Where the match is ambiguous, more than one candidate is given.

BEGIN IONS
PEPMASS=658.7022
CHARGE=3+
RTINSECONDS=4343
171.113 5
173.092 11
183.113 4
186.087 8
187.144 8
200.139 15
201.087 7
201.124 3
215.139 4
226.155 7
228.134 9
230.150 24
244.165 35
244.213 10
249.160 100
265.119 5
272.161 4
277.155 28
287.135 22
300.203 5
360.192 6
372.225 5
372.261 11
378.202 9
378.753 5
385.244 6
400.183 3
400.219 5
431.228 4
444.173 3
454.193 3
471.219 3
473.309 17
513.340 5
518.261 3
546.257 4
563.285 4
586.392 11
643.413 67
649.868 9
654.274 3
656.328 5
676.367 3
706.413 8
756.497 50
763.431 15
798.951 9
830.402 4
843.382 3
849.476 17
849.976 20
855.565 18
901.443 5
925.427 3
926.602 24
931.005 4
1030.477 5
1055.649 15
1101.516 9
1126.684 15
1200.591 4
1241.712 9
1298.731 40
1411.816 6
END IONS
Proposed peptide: LYTANLGDAEAVLGITKPK
Conf.: 0.99
Mods: none | Precursor mass error: +0.7 ppm | Bond coverage: 17 of 18 | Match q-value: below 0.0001 | Order not shown by the fragments: P18-K19
Identified fragments: 171.11 = int. LG, 173.09 = int. TA, 186.09 = int. AN, 187.14 = int. IT-CO, 200.14 = int. NL-CO, 201.09 = int. AE, 215.14 = int. IT, 226.16 = y2-H2O, 228.13 = int. NL, 230.15 = int. TK, 244.17 = y2, 249.16 = a2, 265.12 = int. YT, 272.16 = int. GIT, 277.16 = b2, 287.14 = int. TAN, 360.19 = b3-H2O, 372.26 = y3, 378.20 = b3, 378.75 = y7++, 385.24 = int. LGIT, 400.18 = int. NLGD, 400.22 = int. TANL, 431.23 = b4-H2O, 473.31 = y4, 546.26 = b5-NH3, 563.29 = b5, 586.39 = y5, 643.41 = y6, 649.87 = y13++, 676.37 = b6, 706.41 = y14++, 756.50 = y7, 763.43 = y15++, 798.95 = y16++, 830.40 = b8-H2O, 849.48 = y17++, 849.98 = y17++ 13C, 855.57 = y8, 901.44 = b9-H2O, 926.60 = y9, 931.01 = y18++, 1030.48 = b10-H2O, 1055.65 = y10, 1101.52 = b11-H2O, 1126.68 = y11, 1200.59 = b12-H2O, 1241.71 = y12, 1298.73 = y13, 1411.82 = y14

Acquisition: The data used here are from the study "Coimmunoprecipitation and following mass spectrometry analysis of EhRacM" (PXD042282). Sample source (organism): Entamoeba histolytica HM-1:IMSS. Recorded for this sample: strain: HM-1:IMSS; material: trophozoites; genotype: HA-EhRacM overexpression; treatment: DSP crosslinking; medium: BIS medium; extract: anti-HA co-immunoprecipitation eluate. The digestion used trypsin. The data come from Orbitrap Fusion Lumos.